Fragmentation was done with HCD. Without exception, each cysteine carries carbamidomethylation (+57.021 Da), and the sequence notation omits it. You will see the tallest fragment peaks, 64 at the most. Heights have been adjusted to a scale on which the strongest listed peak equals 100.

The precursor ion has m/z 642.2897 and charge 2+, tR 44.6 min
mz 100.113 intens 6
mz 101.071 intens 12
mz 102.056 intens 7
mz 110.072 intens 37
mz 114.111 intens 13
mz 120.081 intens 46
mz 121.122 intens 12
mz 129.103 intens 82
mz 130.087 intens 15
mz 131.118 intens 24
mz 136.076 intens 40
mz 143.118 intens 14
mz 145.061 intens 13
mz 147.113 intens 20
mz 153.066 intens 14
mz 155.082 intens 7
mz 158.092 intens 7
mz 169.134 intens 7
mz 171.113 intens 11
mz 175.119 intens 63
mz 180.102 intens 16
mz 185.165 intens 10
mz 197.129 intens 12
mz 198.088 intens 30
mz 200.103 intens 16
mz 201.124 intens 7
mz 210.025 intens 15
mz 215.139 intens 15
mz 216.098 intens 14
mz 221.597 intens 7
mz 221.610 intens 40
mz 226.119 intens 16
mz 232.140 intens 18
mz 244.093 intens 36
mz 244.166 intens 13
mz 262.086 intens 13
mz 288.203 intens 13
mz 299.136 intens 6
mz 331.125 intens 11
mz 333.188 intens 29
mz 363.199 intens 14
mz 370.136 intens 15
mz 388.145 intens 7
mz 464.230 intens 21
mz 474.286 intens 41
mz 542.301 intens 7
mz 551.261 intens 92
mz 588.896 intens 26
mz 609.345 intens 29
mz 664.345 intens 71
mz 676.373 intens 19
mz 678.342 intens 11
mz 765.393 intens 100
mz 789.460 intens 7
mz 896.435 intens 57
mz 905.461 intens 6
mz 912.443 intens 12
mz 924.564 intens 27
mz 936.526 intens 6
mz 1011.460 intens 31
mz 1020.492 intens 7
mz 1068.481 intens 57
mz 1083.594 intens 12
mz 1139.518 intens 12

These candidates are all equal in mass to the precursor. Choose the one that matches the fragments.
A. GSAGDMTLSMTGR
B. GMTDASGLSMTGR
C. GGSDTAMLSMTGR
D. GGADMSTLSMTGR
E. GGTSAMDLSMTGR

GSAGDMTLSMTGR, listed as A.

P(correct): 0.99
Peak assignments: 765.39 -> y7, 551.26 -> y5, 664.35 -> y6, 175.12 -> y1, 1068.48 -> y10, 896.44 -> y8, 244.09 -> internal-AGD, 1011.46 -> y9, 198.09 -> b3-H2O, 333.19 -> y3, 464.23 -> y4, 232.14 -> y2, 370.14 -> b5-H2O, 215.14 -> internal-TL, 216.10 -> b3, 145.06 -> b2, 1139.52 -> y11, 197.13 -> internal-TL-H2O, 331.13 -> internal-SAGD, 158.09 -> y1-NH3, 201.12 -> internal-LS, 388.15 -> b5